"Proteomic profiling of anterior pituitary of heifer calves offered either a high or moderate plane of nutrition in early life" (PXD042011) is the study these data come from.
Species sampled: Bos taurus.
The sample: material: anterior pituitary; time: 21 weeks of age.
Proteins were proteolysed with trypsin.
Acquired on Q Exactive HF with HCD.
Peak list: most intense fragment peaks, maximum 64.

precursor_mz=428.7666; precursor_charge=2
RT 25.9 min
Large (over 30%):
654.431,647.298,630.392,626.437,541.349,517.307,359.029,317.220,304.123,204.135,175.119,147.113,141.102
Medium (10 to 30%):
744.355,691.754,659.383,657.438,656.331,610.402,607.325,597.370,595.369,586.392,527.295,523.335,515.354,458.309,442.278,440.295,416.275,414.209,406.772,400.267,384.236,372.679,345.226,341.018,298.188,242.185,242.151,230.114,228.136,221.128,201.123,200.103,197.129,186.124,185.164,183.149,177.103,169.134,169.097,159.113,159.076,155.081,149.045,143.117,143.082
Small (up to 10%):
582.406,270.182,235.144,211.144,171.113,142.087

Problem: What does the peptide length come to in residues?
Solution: 10 residues.

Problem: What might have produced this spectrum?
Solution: AGAAAVVLGK
Assignment confidence: high

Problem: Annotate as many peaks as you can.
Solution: 147.113 -> y1, 186.124 -> y2-H2O, 200.103 -> b3, 204.135 -> y2, 317.220 -> y3, 515.354 -> y5, 586.392 -> y6, 657.438 -> y7